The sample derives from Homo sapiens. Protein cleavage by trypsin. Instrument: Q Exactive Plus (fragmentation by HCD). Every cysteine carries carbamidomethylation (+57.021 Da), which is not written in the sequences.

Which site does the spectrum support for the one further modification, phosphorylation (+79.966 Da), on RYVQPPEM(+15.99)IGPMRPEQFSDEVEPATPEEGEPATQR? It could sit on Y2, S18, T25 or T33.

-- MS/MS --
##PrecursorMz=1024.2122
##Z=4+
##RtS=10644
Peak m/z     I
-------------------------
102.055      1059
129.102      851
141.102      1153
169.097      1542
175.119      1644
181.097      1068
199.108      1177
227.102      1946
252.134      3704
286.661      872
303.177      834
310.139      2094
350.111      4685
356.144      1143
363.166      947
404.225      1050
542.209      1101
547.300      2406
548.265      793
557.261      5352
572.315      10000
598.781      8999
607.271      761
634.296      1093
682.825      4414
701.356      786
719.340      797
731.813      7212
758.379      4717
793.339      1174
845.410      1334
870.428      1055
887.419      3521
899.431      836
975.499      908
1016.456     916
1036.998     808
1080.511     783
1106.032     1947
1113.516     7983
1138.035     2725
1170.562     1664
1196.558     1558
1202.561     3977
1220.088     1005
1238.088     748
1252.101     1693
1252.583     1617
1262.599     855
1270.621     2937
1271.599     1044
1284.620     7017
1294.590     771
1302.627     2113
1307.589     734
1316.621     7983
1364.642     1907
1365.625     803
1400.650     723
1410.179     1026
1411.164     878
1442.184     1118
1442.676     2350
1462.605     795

Modification site T25, peptide RYVQPPEM(+15.99)IGPMRPEQFSDEVEPAT(+79.97)PEEGEPATQR. The modification must be on T25, not on S18, to fit y13++ at 731.813, b20++ at 1202.561 and b22++ at 1316.621. y10++ at 557.261, y5 at 572.315 and y10 at 1113.516 will fit T25 but will not fit T33. Modification at T25 explains y13++ at 731.813, b11 at 1284.620 and b22++ at 1316.621; modification at Y2 does not.

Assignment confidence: 95%
Fragment annotation:
ion	m/z
y1	175.119
y2	303.177
y3	404.225
y5	572.315
y5++	286.661
y6	701.356
y7	758.379
y8	887.419
y9	1016.456
y10	1113.516
y10++	557.261
y13	1462.605
y13++	731.813
b4	547.300
b11	1284.620
b15++	899.431
b17++	1036.998
b18++	1080.511
b19++	1138.035
b20++	1202.561
b21++	1252.101
b22++	1316.621
b24++	1400.650
y10-H2O++	548.265
y11-H3PO4	1196.558
y11-H3PO4++	598.781
y12-H3PO4++	634.296
y13-H3PO4	1364.642
y13-H3PO4++	682.825
b10-NH3	1170.562
b22-H2O++	1307.589
b25-H3PO4++	1442.184
int(PA-CO)	141.102
int(PA)	169.097
int(PE-CO)	199.108
int(PE)	227.102
int(PAT(+79.97))	350.111
int(PEE)	356.144
int(QFS)	363.166
int(PEEGE)	542.209
imm E	102.055
b25-H3PO4++ iso1	1442.676